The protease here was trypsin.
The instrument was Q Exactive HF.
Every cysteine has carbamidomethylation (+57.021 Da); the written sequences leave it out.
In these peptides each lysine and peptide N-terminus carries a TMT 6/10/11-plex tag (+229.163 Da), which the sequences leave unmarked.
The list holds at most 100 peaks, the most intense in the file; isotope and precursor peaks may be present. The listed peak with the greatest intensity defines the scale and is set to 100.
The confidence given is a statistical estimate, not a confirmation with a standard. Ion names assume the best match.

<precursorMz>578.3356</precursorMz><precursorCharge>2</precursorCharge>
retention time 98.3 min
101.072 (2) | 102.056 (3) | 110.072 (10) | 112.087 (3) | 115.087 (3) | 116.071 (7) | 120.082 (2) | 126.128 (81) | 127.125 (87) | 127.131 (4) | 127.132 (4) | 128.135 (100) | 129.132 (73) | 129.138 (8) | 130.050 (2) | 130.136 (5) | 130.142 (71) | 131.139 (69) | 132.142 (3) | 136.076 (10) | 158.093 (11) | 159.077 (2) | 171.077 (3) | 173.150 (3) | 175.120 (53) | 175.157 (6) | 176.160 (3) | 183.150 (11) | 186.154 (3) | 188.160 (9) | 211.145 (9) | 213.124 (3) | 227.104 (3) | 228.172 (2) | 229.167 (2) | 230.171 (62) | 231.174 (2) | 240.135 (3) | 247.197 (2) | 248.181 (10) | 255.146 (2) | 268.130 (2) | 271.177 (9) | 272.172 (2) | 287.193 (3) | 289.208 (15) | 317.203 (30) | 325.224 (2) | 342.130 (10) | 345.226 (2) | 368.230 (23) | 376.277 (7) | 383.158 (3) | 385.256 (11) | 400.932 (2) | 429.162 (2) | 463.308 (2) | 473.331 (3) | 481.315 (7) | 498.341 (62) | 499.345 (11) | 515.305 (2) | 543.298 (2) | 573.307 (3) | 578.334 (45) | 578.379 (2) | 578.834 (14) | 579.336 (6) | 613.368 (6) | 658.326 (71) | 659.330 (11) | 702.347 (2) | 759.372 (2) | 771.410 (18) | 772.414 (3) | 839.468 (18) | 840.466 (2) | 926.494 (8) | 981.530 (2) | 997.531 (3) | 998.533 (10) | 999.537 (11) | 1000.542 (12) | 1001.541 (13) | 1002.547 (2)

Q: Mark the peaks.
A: 175.12: y_1 +R; 385.26: y_3 +PL; 498.34: y_4 +L; 613.37: y_5 +D; 839.47: y_7 +PE; 317.20: b_1 +S; 543.30: b_3 +PE; 658.33: b_4 +D; 771.41: b_5 +L; 158.09: y_1-NH3; 271.18: y_2-NH3; 368.23: y_3-NH3; 481.32: y_4-NH3; 289.21: a_1; 515.31: a_3; 578.33: prec++; 183.15: LP-CO internal; 211.15: LP internal; 227.10: PE internal; 342.13: PED internal; 102.06: imm E; 112.09: imm R-NH3; 230.17: intact tag; 126.13: tag reporter; 127.13: tag reporter; 127.13: tag reporter; 127.13: tag reporter; 128.14: tag reporter; 129.13: tag reporter; 129.14: tag reporter; 130.14: tag reporter; 130.14: tag reporter; 131.14: tag reporter; 132.14: tag reporter iso1; 231.17: intact tag iso1; 499.35: y_4 iso1; 578.83: prec++ iso1; 579.34: prec++ iso2; 659.33: b_4 iso1; 772.41: b_5 iso1; 840.47: y_7 iso1

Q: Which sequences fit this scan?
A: SPEDLPLR (prob. 98%)

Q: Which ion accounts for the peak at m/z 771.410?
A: What appears at m/z 771.410 is b_5, namely the first 5 residues (SPEDL), charge 1+.

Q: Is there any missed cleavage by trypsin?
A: No site was missed.